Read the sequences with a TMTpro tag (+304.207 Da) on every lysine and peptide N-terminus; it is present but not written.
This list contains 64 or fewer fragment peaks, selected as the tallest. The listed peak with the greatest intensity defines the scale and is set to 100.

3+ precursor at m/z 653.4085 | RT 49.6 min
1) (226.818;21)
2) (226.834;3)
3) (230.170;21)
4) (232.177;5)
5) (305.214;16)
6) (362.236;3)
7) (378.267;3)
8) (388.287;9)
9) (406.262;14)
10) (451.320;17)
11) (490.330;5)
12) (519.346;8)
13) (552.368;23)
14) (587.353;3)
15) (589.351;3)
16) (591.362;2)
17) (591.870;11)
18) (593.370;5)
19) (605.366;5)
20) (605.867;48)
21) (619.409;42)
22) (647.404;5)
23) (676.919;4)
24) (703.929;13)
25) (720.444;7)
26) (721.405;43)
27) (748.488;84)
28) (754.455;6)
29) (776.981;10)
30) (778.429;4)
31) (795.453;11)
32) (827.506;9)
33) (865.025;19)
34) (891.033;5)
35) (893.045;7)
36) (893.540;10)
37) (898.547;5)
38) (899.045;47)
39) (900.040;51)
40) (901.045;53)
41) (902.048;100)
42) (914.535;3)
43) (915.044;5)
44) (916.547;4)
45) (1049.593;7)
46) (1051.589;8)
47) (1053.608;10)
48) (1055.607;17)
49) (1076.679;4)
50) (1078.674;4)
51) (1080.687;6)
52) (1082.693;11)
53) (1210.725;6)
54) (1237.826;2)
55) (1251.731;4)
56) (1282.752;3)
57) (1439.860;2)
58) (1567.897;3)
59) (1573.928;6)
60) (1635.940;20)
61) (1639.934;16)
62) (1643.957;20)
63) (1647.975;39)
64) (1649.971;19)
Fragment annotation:
451.320 y1
552.368 y2
748.488 y4
619.409 y6++
676.919 y7++
1439.860 y8
720.444 y8++
776.981 y9++
406.262 b1
519.346 b2
721.405 b4
778.429 b5
1210.725 b6
605.867 b6++
703.929 b8++
754.455 b9++
378.267 a1
647.404 precursor-H2O+++
305.214 tag ion
Top candidate: TLSN[+0.9840]GKPVTK (0.99)
Mass error: +0.4 ppm
Share of listed intensity explained: 37%
Bonds covered: 8 of 9
Residues whose order the peaks leave open: P7-V8

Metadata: Protein digestion was performed with trypsin. Instrument used: Orbitrap Fusion Lumos.